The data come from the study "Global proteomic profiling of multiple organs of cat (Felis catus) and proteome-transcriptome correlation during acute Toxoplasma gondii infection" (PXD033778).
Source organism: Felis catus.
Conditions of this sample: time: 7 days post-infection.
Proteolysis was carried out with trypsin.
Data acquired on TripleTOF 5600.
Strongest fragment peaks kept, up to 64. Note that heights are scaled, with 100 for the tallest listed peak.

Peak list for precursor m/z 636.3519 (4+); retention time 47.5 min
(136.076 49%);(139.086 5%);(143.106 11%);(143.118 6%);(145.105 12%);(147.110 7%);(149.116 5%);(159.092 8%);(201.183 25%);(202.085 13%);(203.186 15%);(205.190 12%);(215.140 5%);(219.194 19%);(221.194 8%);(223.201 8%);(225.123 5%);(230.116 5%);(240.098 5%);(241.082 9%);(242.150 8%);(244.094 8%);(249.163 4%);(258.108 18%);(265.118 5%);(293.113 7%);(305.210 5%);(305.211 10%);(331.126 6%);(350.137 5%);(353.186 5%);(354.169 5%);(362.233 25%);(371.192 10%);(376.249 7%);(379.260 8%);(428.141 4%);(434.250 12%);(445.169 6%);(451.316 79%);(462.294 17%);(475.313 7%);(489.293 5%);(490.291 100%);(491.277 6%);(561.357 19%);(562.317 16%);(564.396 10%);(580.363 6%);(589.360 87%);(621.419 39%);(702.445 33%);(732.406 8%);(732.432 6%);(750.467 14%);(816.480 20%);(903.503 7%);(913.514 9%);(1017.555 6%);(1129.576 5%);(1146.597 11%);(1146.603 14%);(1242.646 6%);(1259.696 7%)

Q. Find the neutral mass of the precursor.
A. 2541.378 Da, the result of (m/z minus 1.00728) times 4.

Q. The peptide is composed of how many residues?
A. 17 amino acid residues.

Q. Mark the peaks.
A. 451.32 is y1 +K[iTRAQ8plex]; 564.40 is y2 +L; 621.42 is y3 +G; 750.47 is y4 +E; 913.51 is y5 +Y; 362.23 is b1 +[iTRAQ8plex]-G; 490.29 is b2 +Q; 589.36 is b3 +V; 702.45 is b4 +L; 816.48 is b5 +N; 903.50 is b6 +S; 1017.56 is b7 +N; 1146.60 is b8 +E; 1259.70 is b9 +L; 1129.58 is b8-NH3; 1242.65 is b9-NH3; 462.29 is a2; 561.36 is a3; 240.10 is int QE-H2O; 242.15 is int LQ; 244.09 is int NE; 258.11 is int QE; 265.12 is int YE-CO; 293.11 is int YE; 331.13 is int SNE; 371.19 is int ELQ; 445.17 is int NSNE; 136.08 is Imm-Y; 305.21 is intact tag

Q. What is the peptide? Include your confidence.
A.
- [iTRAQ8plex]-GQVLNSNELQELYEGLK[iTRAQ8plex]	99%